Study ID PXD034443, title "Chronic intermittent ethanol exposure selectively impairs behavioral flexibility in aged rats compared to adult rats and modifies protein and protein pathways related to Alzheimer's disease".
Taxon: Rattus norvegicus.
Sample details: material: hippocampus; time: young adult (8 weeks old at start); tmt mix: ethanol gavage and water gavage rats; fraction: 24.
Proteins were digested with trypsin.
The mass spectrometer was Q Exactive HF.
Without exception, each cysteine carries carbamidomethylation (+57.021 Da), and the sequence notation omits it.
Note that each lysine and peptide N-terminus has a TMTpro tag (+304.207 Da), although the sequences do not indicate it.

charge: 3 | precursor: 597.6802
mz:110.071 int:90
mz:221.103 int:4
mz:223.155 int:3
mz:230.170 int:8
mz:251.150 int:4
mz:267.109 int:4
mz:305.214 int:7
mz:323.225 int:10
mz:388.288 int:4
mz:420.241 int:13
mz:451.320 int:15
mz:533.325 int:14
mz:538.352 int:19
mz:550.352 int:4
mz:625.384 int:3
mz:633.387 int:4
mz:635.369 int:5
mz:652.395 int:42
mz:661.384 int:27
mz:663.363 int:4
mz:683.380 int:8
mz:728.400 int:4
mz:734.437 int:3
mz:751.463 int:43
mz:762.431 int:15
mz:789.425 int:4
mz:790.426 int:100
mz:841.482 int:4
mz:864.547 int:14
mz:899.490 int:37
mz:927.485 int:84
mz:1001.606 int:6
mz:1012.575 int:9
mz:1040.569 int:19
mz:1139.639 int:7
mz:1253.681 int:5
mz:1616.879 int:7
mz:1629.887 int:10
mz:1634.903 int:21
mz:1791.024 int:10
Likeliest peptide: DLQEHLVNSK
Estimated confidence: 99%
PTMs: only the fixed ones; Molecular formula: C66[13C]14H133N17[15N]4O24; Theoretical neutral mass: 1790.0183 Da; Bond coverage: 9 of 9; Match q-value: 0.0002; Measured neutral mass: 1790.019 Da; Residues the ladder does not order: none
Fragment matches: 110.071 (imm(H)) | 223.155 (internal HL-CO) | 251.150 (internal HL) | 267.109 (internal EH) | 305.214 (whole tag) | 420.241 (b1) | 451.320 (y1) | 533.325 (b2) | 538.352 (y2) | 633.387 (a3) | 635.369 (y3-NH3) | 652.395 (y3) | 661.384 (b3) | 734.437 (y4-NH3) | 751.463 (y4) | 762.431 (a4) | 790.426 (b4) | 864.547 (y5) | 899.490 (a5) | 927.485 (b5) | 1001.606 (y6) | 1012.575 (a6) | 1040.569 (b6) | 1139.639 (b7) | 1253.681 (b8) | 1791.024 (precursor)